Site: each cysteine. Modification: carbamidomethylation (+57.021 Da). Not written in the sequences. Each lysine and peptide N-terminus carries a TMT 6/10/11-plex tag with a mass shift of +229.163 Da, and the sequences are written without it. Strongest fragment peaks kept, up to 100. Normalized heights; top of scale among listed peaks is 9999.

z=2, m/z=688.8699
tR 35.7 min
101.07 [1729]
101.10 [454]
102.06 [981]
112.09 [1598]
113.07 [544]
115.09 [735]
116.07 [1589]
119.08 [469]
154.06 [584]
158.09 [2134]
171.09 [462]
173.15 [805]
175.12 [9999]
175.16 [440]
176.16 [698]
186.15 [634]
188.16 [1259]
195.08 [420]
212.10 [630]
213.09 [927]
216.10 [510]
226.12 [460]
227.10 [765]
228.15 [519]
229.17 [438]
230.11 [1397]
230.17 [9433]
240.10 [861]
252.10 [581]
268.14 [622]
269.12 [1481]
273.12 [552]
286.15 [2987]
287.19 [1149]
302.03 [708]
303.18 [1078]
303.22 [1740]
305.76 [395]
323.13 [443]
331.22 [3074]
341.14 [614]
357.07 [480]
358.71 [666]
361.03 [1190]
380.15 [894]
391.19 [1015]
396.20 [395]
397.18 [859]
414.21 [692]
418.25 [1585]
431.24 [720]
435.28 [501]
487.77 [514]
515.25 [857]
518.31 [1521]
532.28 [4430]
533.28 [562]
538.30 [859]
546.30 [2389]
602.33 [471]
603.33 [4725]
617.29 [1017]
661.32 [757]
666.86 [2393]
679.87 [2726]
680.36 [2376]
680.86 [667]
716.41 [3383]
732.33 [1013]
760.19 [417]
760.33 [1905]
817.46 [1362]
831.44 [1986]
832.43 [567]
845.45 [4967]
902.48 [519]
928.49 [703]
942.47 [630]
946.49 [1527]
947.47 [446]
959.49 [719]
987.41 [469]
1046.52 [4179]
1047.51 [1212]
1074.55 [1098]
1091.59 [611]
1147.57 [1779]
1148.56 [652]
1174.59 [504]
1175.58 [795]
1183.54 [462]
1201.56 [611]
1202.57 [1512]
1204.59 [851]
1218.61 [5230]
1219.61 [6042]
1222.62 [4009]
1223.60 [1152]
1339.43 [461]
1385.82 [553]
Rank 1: TSQGLETQQR
Confidence: confident, 99%
Modifications: only the fixed ones
Chemical formula: C53[13C]4H98N17[15N]O21
Theoretical neutral mass: 1375.7258 Da
Mass error: -0.4 ppm
Matched intensity: 56%
Bonds covered: 9 of 9
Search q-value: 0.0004
Neutral mass: 1375.725 Da
Ion assignments: y(1) at 175.12; y(2) at 303.18; y(3) at 431.24; y(4) at 532.28; y(5) at 661.32; y(7) at 831.44; y(8) at 959.49; y(9) at 1046.52; b(1) at 331.22; b(2) at 418.25; b(3) at 546.30; b(4) at 603.33; b(5) at 716.41; b(6) at 845.45; b(7) at 946.49; b(8) at 1074.55; y(1)-NH3 at 158.09; y(2)-NH3 at 286.15; y(3)-NH3 at 414.21; y(4)-NH3 at 515.25; y(8)-NH3 at 942.47; b(7)-H2O at 928.49; a(1) at 303.22; a(3) at 518.31; a(6) at 817.46; precursor-H2O^2+ at 679.87; precursor-NH3^2+ at 680.36; int TQ-H2O at 212.10; int SQ at 216.10; int TQ at 230.11; int SQG at 273.12; Q immonium at 101.07; E immonium at 102.06; R-NH3 immonium at 112.09; whole tag at 230.17

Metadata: Organism(s): Bos taurus. Conditions of this sample: strain: Holstein; material: blood plasma. Enzyme: trypsin. Measured on Q Exactive Plus.